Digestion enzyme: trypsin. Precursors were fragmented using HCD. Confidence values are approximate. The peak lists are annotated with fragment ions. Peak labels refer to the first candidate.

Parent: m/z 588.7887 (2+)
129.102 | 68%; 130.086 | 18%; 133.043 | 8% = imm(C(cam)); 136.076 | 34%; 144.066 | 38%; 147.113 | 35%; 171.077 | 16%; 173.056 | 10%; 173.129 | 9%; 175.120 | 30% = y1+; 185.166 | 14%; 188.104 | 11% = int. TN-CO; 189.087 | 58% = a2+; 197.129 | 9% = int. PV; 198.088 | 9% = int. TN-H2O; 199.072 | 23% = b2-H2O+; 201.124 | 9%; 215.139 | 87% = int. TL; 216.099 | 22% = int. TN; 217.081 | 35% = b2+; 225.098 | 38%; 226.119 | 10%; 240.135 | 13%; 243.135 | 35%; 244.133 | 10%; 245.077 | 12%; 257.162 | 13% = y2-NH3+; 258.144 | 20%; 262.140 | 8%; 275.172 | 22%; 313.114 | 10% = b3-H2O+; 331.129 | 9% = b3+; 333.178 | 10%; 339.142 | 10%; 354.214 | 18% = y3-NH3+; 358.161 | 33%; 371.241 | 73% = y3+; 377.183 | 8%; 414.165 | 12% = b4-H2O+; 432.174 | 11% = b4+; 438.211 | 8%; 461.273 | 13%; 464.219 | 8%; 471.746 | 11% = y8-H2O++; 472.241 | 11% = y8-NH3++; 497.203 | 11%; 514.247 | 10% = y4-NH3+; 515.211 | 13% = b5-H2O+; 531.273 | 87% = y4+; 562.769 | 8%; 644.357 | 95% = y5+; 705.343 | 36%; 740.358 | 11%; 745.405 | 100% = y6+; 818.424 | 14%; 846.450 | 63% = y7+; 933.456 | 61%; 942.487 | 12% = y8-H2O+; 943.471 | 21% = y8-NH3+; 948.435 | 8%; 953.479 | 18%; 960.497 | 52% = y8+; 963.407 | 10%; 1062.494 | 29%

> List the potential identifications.
DTNTTLC(+57.02)PVR (prob. 0.99)

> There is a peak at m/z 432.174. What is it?
The signal at m/z 432.174 corresponds to b4+, namely the first 4 residues (DTNT), charge 1+.

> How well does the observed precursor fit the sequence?
Taking 588.7875 as the calculated m/z, the error equals +2.0 ppm.